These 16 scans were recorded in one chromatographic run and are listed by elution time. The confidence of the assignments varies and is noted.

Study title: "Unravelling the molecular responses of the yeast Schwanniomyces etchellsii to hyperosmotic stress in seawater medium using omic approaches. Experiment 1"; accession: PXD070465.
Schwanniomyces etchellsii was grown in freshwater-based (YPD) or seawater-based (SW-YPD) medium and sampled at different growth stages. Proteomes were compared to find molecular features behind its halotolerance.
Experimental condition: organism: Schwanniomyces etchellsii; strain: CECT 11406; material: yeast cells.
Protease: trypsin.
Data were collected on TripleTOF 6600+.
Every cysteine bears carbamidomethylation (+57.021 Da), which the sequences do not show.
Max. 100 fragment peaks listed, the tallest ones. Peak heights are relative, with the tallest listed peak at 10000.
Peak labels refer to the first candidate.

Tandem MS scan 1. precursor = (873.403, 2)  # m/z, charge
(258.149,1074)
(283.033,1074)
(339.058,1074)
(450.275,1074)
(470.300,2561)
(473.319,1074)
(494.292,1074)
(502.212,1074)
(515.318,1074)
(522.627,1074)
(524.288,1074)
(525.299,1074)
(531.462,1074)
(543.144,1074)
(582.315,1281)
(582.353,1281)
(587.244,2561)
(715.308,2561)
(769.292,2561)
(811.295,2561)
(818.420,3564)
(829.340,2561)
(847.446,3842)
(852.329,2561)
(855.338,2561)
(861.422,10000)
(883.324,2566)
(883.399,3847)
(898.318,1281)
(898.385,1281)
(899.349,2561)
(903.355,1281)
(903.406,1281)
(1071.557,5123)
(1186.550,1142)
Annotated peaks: none
Peptide: unassigned

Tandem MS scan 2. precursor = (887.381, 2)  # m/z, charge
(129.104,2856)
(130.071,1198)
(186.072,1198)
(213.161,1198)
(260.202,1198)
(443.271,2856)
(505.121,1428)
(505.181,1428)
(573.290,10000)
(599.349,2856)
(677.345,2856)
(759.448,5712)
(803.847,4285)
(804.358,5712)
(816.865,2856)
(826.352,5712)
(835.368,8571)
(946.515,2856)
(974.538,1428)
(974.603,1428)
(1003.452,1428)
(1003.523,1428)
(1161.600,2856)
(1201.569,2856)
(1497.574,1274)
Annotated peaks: none
Peptide: none found

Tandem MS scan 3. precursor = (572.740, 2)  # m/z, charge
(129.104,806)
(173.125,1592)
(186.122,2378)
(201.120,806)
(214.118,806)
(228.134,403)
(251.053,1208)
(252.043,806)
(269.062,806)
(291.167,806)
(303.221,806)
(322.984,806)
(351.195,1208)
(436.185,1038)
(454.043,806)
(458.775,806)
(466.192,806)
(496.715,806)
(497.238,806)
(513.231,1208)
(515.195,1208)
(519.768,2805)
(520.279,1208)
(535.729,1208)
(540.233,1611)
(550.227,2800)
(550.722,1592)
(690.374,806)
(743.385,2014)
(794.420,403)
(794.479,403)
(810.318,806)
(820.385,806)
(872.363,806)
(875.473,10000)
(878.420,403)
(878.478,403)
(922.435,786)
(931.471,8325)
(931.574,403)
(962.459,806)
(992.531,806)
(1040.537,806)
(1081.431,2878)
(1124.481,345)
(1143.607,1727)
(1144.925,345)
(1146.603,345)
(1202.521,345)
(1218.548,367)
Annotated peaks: none
Peptide: none found

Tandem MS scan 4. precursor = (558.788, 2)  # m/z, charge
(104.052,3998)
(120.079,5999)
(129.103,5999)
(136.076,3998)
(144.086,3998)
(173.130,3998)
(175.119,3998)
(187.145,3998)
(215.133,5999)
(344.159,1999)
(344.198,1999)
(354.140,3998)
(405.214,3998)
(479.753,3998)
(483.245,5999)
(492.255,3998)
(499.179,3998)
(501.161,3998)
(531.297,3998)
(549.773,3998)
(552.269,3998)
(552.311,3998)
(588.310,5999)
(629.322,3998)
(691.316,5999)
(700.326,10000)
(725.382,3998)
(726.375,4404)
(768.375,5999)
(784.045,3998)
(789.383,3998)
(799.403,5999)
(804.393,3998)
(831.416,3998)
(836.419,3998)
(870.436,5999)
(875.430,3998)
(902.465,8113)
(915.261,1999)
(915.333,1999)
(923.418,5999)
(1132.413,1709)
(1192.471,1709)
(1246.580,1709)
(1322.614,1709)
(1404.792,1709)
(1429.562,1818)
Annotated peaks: none
Peptide: no confident match

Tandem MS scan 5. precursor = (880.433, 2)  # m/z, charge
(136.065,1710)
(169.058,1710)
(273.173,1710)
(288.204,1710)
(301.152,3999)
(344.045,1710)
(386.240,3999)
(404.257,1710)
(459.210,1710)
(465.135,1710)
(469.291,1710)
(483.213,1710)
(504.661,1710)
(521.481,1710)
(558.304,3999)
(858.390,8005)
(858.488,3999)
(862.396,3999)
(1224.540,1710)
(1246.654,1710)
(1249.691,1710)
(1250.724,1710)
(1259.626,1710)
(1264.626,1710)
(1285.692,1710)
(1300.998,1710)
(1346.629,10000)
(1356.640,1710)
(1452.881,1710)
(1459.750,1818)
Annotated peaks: 301.152 b3, 558.304 y4, 1259.626 y11, 1346.629 y12
Peptide: TQAISSTNVANDPQWK [75%]

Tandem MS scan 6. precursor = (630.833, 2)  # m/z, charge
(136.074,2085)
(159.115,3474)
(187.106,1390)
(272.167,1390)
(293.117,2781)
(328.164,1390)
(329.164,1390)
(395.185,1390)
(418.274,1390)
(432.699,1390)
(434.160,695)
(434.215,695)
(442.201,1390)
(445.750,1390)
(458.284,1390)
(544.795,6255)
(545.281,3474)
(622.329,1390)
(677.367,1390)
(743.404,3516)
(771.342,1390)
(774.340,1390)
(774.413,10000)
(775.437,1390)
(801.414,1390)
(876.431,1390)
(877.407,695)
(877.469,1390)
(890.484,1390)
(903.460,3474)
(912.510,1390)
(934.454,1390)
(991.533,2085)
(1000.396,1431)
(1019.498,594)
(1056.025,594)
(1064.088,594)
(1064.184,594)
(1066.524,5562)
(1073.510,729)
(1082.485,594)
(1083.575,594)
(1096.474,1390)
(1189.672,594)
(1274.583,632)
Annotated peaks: 272.167 y2, 445.750 y8²⁺, 458.284 y4, 544.795 y10²⁺, 622.329 prec-NH3²⁺, 743.404 y7, 890.484 y8, 991.533 y9
Peptide: TAPTFPSTSVPR [90%]
Molecular formula: C56H89N15O18 | Calculated mass: 1259.6510 Da

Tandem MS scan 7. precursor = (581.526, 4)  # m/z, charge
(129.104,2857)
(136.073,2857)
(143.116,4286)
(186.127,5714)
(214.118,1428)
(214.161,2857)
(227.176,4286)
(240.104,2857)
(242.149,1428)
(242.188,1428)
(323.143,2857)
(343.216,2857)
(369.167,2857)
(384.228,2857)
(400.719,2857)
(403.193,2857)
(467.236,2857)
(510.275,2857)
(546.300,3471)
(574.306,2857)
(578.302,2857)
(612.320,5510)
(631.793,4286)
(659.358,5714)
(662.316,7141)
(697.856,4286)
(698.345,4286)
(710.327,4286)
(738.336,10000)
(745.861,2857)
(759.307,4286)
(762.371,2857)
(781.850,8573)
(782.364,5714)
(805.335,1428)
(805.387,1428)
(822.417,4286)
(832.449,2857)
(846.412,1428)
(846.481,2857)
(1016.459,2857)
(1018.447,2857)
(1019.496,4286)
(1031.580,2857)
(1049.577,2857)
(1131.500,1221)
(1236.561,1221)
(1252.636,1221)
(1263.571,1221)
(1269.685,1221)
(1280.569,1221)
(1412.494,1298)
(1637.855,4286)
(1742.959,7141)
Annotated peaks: 129.104 y1-H2O, 136.073 immonium Y, 186.127 a2, 214.118 b2, 384.228 b4, 631.793 y11²⁺, 662.316 b6, 738.336 y14²⁺, 781.850 y15²⁺
Peptide: NVIGYDVSGGVEDGEGHKDFTK [90%]
Molecular formula: C100H151N27O37 | Calculated mass: 2322.0764 Da

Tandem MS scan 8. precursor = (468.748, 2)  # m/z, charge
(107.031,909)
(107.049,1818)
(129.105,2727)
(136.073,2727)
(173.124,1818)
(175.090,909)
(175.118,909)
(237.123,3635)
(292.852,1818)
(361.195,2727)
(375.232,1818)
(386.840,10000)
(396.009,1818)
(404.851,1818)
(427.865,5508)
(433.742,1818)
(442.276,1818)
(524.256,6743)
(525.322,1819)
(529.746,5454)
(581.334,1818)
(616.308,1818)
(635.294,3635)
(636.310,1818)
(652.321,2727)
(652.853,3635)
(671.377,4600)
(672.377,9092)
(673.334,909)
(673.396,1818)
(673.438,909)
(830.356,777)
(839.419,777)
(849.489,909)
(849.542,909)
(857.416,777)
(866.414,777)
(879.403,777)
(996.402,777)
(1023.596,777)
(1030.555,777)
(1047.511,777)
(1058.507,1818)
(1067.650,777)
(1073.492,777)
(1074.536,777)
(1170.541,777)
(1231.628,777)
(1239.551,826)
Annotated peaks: none
Peptide: no reliable match

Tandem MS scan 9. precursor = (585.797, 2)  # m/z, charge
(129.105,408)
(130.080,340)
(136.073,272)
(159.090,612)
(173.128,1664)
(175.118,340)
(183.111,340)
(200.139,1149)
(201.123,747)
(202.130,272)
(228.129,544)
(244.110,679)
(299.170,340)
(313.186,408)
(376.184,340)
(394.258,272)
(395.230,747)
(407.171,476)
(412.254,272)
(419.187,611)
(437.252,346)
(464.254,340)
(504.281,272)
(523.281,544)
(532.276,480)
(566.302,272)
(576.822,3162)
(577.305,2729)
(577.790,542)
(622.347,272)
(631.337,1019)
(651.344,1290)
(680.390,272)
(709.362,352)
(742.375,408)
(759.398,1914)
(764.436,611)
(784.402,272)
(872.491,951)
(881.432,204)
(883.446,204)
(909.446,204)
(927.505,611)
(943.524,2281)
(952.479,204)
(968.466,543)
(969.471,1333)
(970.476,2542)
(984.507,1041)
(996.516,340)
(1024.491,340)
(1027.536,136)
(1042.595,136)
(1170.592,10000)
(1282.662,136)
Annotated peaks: 159.090 immonium W, 244.110 b2, 376.184 y3, 407.171 b3, 464.254 y7²⁺, 504.281 y4, 651.344 y5, 764.436 y6, 909.446 b7, 927.505 y7, 984.507 y8, 1024.491 b8, 1170.592 prec
Peptide: WGYLFKNDK [90%]
Molecular formula: C57H79N13O14 | Calculated mass: 1169.5869 Da

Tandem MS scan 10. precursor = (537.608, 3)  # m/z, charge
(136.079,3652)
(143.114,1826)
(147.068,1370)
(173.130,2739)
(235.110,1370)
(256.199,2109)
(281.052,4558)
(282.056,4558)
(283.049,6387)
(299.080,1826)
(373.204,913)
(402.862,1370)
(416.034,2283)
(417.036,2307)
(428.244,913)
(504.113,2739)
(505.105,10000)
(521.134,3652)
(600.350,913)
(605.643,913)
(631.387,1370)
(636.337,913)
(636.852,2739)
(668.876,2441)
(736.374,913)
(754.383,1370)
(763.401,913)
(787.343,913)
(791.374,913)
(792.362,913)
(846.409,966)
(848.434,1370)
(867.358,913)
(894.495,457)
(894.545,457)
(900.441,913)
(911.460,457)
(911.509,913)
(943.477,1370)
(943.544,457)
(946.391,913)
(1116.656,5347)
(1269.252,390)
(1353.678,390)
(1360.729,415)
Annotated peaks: 631.387 y5, 668.876 y11²⁺, 867.358 b7, 1116.656 y9
Peptide: NCGYPFQLQISRK [45%]

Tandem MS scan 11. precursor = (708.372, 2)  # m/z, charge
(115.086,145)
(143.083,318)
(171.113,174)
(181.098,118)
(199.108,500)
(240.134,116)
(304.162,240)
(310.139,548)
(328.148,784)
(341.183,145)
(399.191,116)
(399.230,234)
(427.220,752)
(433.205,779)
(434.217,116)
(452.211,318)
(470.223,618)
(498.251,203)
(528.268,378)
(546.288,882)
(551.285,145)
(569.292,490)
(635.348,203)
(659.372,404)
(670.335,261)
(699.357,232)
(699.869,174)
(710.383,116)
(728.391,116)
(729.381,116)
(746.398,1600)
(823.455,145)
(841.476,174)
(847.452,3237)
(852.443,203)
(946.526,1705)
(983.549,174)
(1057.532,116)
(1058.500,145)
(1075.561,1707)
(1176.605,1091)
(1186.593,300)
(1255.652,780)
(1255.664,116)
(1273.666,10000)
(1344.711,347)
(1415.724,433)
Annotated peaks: none
Peptide: none found

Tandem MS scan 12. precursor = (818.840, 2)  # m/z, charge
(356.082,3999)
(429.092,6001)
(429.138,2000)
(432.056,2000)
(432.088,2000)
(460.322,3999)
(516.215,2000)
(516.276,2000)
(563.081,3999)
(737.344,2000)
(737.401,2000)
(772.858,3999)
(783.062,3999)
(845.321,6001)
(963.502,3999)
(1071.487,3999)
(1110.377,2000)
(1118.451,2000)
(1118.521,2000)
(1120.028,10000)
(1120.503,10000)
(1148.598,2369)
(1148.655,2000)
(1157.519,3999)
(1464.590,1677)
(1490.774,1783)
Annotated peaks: none
Peptide: not identified

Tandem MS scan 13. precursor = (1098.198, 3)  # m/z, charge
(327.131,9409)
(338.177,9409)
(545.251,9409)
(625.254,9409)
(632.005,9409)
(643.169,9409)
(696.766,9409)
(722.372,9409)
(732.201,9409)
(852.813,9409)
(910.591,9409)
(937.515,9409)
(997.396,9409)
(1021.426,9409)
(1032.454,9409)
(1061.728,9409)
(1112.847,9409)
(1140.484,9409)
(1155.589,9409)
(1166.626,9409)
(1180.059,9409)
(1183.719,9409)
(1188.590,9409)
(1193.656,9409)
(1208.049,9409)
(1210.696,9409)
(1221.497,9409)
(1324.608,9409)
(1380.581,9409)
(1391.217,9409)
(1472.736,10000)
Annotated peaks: none
Peptide: unassigned

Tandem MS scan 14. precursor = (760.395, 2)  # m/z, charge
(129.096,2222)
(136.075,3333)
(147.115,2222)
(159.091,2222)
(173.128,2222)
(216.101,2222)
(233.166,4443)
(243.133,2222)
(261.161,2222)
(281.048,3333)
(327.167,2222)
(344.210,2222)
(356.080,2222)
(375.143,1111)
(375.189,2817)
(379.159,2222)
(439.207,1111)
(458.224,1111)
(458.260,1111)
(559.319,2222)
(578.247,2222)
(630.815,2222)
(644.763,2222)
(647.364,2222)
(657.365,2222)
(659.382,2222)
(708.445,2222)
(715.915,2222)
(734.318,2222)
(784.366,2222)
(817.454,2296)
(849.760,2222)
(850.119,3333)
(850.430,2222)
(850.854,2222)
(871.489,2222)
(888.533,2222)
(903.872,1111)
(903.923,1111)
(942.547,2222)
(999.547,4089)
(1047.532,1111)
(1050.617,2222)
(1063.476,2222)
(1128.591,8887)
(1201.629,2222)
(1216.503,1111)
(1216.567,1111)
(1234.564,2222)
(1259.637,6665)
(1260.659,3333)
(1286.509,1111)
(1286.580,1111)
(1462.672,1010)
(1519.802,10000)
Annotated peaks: 136.075 immonium Y, 147.115 y1, 233.166 a2, 261.161 b2, 379.159 int. GAYS, 871.489 y7, 942.547 y8, 999.547 y9, 1128.591 y10, 1259.637 y11
Peptide: FIMEGAYSYVLVK [90%]
Molecular formula: C73H110N14O19S | Calculated mass: 1518.7792 Da

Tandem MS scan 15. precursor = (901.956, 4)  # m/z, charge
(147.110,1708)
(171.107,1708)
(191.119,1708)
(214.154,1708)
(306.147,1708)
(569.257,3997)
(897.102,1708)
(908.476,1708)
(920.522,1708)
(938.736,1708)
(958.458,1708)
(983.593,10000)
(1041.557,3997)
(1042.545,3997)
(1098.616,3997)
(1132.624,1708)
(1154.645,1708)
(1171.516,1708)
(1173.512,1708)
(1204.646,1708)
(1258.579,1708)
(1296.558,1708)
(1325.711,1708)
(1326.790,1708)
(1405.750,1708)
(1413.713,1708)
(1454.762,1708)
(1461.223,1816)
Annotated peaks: none
Peptide: no reliable match

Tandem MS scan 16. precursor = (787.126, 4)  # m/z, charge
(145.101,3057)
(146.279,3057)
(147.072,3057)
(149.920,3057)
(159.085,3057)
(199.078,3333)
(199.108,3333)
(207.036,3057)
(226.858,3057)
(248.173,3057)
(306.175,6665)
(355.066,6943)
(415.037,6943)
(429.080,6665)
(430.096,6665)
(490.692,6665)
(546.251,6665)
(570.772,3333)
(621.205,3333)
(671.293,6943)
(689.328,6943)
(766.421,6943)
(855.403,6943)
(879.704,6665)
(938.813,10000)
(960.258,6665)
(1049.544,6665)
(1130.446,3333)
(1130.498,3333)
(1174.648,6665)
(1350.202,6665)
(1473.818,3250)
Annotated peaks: none
Peptide: none found